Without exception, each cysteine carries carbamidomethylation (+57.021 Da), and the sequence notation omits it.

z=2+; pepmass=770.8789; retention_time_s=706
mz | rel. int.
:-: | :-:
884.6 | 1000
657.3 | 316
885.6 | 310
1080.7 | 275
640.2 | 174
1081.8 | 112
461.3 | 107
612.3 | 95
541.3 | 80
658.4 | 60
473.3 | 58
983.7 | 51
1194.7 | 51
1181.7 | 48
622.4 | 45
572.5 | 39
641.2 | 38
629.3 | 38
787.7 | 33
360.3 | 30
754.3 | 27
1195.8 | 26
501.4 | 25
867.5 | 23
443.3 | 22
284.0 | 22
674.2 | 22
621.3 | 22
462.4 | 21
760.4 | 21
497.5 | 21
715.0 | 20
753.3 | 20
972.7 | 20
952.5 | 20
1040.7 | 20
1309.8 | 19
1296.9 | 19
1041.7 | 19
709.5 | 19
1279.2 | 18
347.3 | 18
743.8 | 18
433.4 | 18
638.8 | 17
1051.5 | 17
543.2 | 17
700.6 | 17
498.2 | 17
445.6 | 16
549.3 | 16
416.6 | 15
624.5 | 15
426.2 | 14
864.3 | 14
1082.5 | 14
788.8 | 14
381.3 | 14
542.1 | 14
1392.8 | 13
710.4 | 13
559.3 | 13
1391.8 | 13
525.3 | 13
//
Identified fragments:
360.3  y3
443.3  b4-H2O
461.3  b4
462.4  b4 isotope
473.3  y4
541.3  b5-NH3
542.1  b5-NH3 isotope
572.5  y5
629.3  a6
640.2  b6-NH3
641.2  b6-NH3 isotope
657.3  b6
658.4  b6 isotope
754.3  b7
867.5  y8-NH3
884.6  y8
885.6  y8 isotope
983.7  y9
1080.7  y10
1081.8  y10 isotope
1181.7  b11
1194.7  y11
1195.8  y11 isotope
Suggested sequence: CADNPVPSQVINAR, 99%
Modifications: only the fixed ones; Formula: C63H105N21O22S; Theoretical neutral mass: 1539.7464 Da; Error: -2.0 ppm; Backbone bonds with an ion: 8 of 13; Neutral mass: 1539.743 Da

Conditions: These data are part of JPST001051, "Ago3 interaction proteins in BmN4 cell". Source species: Bombyx mori. Sample conditions: strain: BmN4; material: cell lysate; extract: anti-Ago3 immunoprecipitate. Protein digestion was performed with trypsin. Note that the data were acquired on LTQ Orbitrap Velos with CID fragmentation. The fragment scans are low resolution (about ±0.5 m/z).